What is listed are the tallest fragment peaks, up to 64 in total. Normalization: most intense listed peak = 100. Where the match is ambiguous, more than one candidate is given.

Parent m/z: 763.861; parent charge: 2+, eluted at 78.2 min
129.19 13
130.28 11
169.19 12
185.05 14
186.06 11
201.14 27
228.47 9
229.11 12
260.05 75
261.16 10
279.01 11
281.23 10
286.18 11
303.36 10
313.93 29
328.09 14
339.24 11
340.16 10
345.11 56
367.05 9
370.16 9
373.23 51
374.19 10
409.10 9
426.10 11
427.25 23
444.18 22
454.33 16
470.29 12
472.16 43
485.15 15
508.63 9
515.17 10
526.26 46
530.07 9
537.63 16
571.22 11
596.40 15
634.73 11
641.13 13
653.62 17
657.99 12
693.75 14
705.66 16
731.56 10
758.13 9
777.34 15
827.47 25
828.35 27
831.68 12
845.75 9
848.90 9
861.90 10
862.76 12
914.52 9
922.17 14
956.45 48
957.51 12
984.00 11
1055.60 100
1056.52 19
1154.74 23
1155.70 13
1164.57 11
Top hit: SGDLVVEDADGFFR
Confidence in the match: 0.99
Alternative assignments: n/a
Mods: none
Order not shown by the fragments: S1-D3, D8-D10, G11-R14
Peak labels:
129.19 13 ?
130.28 11 ?
169.19 12 ?
185.05 14 ?
186.06 11 ?
201.14 27 ?
228.47 9 ?
229.11 12 ?
260.05 75 b(3)
261.16 10 ?
279.01 11 ?
281.23 10 ?
286.18 11 ?
303.36 10 ?
313.93 29 ?
328.09 14 ?
339.24 11 ?
340.16 10 ?
345.11 56 a(4)
367.05 9 ?
370.16 9 ?
373.23 51 b(4)
374.19 10 b(4) 13C
409.10 9 ?
426.10 11 ?
427.25 23 ?
444.18 22 ?
454.33 16 b(5)-H2O
470.29 12 ?
472.16 43 b(5)
485.15 15 ?
508.63 9 ?
515.17 10 ?
526.26 46 y(4)
530.07 9 ?
537.63 16 ?
571.22 11 b(6)
596.40 15 ?
634.73 11 ?
641.13 13 ?
653.62 17 ?
657.99 12 ?
693.75 14 ?
705.66 16 ?
731.56 10 ?
758.13 9 ?
777.34 15 ?
827.47 25 y(7)
828.35 27 ?
831.68 12 ?
845.75 9 ?
848.90 9 ?
861.90 10 ?
862.76 12 ?
914.52 9 ?
922.17 14 ?
956.45 48 y(8)
957.51 12 y(8) 13C
984.00 11 ?
1055.60 100 y(9)
1056.52 19 y(9) 13C
1154.74 23 y(10)
1155.70 13 y(10) 13C
1164.57 11 ?

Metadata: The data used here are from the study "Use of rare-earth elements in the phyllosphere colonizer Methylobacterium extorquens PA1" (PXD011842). The sample analysed here came from Methylorubrum extorquens PA1. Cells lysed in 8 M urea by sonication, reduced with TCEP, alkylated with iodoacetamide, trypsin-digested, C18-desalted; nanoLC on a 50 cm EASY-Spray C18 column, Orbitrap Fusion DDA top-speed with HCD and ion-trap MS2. Sample details: strain: PA1; material: bacterial cells. enzyme=trypsin. These are HCD spectra acquired on Orbitrap Fusion. The fragment scans are low resolution (about ±0.5 m/z).